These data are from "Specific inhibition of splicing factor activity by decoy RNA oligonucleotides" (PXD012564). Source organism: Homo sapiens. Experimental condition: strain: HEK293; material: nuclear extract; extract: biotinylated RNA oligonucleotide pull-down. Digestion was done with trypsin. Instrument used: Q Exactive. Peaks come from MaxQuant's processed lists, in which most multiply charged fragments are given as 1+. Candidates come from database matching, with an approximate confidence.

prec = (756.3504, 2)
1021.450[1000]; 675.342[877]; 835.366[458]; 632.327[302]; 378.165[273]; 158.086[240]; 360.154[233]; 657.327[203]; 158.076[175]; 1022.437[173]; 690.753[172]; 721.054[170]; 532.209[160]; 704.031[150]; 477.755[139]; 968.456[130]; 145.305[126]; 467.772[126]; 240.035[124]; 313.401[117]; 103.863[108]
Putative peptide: FTEIWC[Carbamidomethyl]PQSTSR [probable]
Modified residues: carbamidomethylation on C6 | Molecular formula: C66H98N18O21S | Intensity explained: 56% | Protein: Midasin (MDN1, Q9NU22) | Organism: Homo sapiens | Precursor neutral mass: 1510.686 Da | Order not fixed by the main ion series: F1-E3, P7-R12
Peak labels: 675.342 y6+; 835.366 y7+; 1021.450 y8+; 378.165 b3+; 657.327 y6-H2O+; 360.154 b3-H2O+